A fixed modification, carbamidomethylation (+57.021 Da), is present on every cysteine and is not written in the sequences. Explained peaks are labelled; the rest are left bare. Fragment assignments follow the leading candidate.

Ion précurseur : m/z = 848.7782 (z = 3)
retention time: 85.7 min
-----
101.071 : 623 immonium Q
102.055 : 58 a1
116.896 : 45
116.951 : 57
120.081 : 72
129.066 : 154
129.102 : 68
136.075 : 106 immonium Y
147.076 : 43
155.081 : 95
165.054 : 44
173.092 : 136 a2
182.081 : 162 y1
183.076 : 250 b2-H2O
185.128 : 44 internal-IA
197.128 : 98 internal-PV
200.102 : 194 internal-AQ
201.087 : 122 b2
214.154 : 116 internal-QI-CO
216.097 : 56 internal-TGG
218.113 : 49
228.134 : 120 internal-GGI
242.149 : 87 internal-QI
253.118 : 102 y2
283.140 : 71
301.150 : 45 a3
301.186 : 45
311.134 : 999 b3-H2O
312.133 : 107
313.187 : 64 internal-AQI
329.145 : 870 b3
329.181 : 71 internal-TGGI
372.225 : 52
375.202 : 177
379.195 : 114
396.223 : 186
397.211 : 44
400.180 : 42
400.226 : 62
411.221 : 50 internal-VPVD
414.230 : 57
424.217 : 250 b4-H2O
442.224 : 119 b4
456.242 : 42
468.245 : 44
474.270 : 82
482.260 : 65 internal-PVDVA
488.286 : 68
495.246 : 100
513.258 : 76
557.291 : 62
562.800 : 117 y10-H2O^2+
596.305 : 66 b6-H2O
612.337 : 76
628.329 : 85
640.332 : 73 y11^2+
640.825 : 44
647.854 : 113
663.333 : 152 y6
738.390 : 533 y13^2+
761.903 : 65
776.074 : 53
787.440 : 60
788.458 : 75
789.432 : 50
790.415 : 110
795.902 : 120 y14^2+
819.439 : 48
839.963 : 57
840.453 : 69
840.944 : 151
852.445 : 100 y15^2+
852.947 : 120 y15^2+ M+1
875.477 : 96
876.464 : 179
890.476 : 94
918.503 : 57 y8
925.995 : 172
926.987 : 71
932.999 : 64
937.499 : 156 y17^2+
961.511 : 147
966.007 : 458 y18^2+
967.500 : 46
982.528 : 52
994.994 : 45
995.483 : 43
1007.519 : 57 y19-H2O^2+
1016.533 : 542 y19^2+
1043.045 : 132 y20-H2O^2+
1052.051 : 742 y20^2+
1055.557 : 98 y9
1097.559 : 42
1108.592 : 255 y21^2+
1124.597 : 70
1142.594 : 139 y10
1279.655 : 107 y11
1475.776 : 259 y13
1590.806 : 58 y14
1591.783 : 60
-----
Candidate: EAQIATGGIIDPVHSHRVPVDVAY
Est. probability: 0.99
Theoretical neutral mass: 2543.3132 Da
Precursor error: -0.2 ppm
Intensity explained: 68%
Bonds covered: 16 of 23

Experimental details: Sample organism: Homo sapiens. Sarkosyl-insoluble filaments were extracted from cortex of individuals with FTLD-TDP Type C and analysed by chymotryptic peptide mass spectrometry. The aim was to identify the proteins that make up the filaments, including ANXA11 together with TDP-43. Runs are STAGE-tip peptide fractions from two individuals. Conditions of this sample: material: prefrontal cortex, sarkosyl-insoluble filament extract; clinical group: FTLD-TDP type C; extract: sarkosyl-insoluble, chymotrypsin digest; fraction: 4. Proteins were cut into peptides with chymotrypsin. Instrument = Q Exactive Plus; fragmentation = HCD.